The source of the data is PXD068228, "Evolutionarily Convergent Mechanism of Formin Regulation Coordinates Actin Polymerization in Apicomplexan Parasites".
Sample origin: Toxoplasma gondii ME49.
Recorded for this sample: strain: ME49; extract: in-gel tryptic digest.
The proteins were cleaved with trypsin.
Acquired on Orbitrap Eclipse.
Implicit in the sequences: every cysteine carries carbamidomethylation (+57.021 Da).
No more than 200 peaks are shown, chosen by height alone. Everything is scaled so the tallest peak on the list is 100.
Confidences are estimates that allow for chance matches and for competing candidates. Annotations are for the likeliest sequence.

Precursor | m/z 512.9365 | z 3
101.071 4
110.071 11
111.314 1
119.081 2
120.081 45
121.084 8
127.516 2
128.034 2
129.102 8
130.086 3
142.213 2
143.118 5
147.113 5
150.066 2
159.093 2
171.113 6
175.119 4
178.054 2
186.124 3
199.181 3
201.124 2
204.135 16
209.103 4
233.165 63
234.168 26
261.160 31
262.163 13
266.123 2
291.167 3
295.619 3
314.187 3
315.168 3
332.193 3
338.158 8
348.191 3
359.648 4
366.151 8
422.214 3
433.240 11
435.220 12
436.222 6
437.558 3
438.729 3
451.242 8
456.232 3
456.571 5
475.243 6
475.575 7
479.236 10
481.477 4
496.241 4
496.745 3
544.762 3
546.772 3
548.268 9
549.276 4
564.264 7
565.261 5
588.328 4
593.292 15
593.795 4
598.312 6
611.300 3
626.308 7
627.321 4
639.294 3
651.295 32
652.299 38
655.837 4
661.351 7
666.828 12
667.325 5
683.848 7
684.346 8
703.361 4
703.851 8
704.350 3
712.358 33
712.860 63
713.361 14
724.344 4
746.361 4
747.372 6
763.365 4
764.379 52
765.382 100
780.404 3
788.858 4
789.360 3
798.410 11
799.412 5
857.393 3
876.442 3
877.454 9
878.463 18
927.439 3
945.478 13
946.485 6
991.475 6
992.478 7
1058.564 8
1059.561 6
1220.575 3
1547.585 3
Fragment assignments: 101.071 [imm Q], 110.071 [imm H], 120.081 [imm F], 121.084 [imm F M+1], 129.102 [y1-18], 130.086 [y1-17], 143.118 [a2], 147.113 [y1], 171.113 [b2], 186.124 [y2-18], 204.135 [y2], 266.123 [y5-17^2], 315.168 [y3-17], 332.193 [y3], 433.240 [y4], 438.729 [b9^2], 451.242 [a6], 456.232 [y13^3], 456.571 [y13^3 M+1], 475.243 [y14^3], 475.575 [y14^3 M+1], 479.236 [b6], 548.268 [y5], 549.276 [y5 M+1], 598.312 [y10^2], 661.351 [y6], 683.848 [y13^2], 684.346 [y13^2 M+1], 712.358 [y14^2], 780.404 [y7-18], 798.410 [y7], 799.412 [y7 M+1], 876.442 [b9], 945.478 [y8], 946.485 [y8 M+1], 1058.564 [y9], 1059.561 [y9 M+1]
Rank 1: IGGGGHLFHLDTQGK
Estimated probability: 0.99
PTMs: none | Chemical formula: C68H105N21O20 | Calculated mass: 1535.7845 Da | Mass error: +2.1 ppm | Share of listed intensity explained: 30% | Bond coverage: 12 of 14 | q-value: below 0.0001 | Protein: Strictosidine synthase subfamily protein (TGME49_289580, S8F003) | Observed mass: 1535.788 Da | Order not shown by the fragments: none